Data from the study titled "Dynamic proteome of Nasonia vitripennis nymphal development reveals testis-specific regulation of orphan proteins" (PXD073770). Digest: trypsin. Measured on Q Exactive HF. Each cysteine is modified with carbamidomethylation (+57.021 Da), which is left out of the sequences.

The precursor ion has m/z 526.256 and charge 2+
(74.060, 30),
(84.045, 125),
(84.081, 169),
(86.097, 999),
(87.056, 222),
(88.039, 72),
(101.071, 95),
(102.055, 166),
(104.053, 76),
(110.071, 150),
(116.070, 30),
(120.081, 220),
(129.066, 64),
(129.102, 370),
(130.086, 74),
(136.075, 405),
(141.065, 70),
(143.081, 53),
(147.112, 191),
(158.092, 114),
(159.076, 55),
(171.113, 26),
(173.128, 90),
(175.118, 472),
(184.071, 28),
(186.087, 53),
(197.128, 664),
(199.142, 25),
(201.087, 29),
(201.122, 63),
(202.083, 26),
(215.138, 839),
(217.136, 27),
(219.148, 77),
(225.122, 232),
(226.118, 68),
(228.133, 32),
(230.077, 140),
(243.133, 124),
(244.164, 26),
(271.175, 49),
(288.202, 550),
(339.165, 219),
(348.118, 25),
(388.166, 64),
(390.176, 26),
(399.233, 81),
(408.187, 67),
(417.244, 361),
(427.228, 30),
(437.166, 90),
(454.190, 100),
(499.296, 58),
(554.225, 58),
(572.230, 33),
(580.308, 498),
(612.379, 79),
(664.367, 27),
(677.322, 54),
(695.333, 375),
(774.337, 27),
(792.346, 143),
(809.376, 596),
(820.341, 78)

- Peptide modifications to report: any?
  None to report.

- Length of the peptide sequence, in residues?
  8 residues long.

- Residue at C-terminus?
  It is arginine (R).

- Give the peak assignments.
  y1 (175.118) | y2 (288.202) | y3 (417.244) | y4 (580.308) | y5 (695.333) | y6 (809.376) | b2 (243.133) | y1-17 (158.092) | y2-17 (271.175) | y3-18 (399.233) | y5-18 (677.322) | y6-17 (792.346) | b2-18 (225.122) | b3-18 (339.165) | b4-18 (454.190) | a1 (102.055) | a2 (215.138) | int ND-28 (202.083) | int LN (228.133) | int ND (230.077) | Imm-E-18 (84.045) | Imm-L/I (86.097) | Imm-N (87.056) | Imm-D (88.039) | Imm-Y (136.075)

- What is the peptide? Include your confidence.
  ELNDYEIR
Estimated probability: 0.99

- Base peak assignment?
  The ion observed at m/z 86.097 is Imm-L/I. It represents the immonium ion of leucine or isoleucine.